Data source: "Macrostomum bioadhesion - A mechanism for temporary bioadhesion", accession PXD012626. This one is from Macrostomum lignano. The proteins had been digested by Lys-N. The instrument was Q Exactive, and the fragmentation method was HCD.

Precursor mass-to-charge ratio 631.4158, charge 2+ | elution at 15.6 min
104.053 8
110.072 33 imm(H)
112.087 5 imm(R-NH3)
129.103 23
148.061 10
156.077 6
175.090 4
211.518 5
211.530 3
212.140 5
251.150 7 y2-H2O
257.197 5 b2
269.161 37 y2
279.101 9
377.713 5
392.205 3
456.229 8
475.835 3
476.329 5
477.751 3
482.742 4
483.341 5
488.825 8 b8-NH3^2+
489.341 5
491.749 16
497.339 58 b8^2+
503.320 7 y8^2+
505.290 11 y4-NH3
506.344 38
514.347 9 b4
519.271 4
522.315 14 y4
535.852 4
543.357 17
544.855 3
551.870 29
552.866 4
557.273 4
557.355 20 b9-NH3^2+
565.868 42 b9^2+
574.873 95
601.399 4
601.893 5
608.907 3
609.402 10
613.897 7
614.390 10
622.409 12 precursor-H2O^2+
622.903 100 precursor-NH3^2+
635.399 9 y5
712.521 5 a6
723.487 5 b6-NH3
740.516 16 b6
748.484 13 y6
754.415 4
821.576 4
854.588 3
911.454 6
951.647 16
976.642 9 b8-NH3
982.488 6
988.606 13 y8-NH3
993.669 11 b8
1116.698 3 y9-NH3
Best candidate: KKTRIIPRHL, 99%
Mods: none; Theoretical neutral mass: 1260.8143 Da; Intensity explained: 53%; Bond coverage: 6 of 9; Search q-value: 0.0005; Neutral mass: 1260.817 Da